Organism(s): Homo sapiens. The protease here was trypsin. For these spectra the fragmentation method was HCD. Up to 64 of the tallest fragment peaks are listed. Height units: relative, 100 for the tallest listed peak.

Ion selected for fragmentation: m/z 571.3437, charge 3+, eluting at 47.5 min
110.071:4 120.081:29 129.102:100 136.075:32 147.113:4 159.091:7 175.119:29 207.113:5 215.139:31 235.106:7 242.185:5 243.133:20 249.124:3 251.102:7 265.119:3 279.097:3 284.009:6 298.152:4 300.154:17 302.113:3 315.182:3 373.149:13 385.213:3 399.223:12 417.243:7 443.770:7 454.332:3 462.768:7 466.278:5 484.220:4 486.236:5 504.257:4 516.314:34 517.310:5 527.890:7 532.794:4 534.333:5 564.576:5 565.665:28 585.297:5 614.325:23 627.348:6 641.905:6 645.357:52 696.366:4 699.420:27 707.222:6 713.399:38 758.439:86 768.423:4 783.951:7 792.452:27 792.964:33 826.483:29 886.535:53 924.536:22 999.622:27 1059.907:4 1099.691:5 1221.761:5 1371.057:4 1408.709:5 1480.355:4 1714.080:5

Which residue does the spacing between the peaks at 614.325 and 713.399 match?
That is a gap of 99.074, so it matches valine (V) (residue mass 99.068).

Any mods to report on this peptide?
Negative.

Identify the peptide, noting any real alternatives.
KWDALVIKLEVIER (almost certain, 99%)

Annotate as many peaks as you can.
758.439 = y6 | 886.535 = y7 | 645.357 = y5 | 713.399 = b6 | 516.314 = y4 | 215.139 = LE-28 internal | 826.483 = b7 | 175.119 = y1 | 565.665 = precursor-17^3+ | 699.420 = y12^2+ | 999.622 = y8 | 792.452 = y13^2+ | 614.325 = b5 | 243.133 = LE internal | 300.154 = DAL internal | 373.149 = WDA internal | 399.223 = DALV internal | 417.243 = y3 | 159.091 = imm(W) | 783.951 = y13-17^2+ | 443.770 = y7^2+ | 627.348 = y5-18 | 641.905 = y11^2+ | 534.333 = b9^2+ | 242.185 = IK internal | 486.236 = WDAL internal | 696.366 = b6-17 | 298.152 = b2-17 | 484.220 = b4-17 | 302.113 = WD internal | 315.182 = b2

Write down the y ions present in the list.
y1, y3, y4, y5, y6, y7, y8, y11, y12 and y13.

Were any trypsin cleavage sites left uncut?
2 left uncut: after K1 and K8.

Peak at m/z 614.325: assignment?
m/z 614.325: b5, the first 5 residues (KWDAL), charge 1+.

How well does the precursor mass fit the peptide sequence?
Since the calculated m/z is 571.3417, the error works out to +3.5 ppm.